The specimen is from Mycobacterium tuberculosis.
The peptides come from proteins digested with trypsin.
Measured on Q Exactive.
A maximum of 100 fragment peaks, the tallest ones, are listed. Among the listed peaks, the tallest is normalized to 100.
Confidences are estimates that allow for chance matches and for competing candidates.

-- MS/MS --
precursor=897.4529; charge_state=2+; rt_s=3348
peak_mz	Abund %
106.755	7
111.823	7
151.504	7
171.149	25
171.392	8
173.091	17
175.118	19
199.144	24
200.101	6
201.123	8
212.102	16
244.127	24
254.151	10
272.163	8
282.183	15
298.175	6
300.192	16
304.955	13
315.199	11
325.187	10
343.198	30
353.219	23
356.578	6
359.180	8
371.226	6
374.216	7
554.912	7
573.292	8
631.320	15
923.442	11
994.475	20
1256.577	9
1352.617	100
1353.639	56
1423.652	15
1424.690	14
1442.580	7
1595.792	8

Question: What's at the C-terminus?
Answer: R (arginine).

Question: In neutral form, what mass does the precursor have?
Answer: 1792.891 Da. Working: subtract the proton mass 1.00728 from the m/z, then multiply by 2.

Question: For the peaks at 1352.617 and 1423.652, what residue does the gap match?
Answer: The difference is 71.035, which corresponds to alanine (A), residue mass 71.037.

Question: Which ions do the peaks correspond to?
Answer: y1 +R (175.118), y3 +AQ (374.216), y5 +WA (631.320), y7 +YE (923.442), y8 +A (994.475), y11 +PNF (1352.617), y12 +A (1423.652), y14 +TA (1595.792), b2 +VV (199.144), b3 +T (300.192), b4 +A (371.226), b3-H2O (282.183), b4-H2O (353.219), a2 (171.149), int(TA) (173.091), int(AQ) (200.101), int(VT) (201.123), int(PN) (212.102), int(TAA) (244.127), int(VTA-H2O) (254.151), int(VTA) (272.163), int(VTAA) (343.198)

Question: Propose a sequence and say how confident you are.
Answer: VVTAAPNFAYEWAAQR
Posterior probability: 99%
Competing matches: none found

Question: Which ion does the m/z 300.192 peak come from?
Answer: The annotation at m/z 300.192 is b3, which stands for the first 3 residues (VVT), charge 1+.

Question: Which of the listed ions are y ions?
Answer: y1, y3, y5, y7, y8, y11, y12 and y14.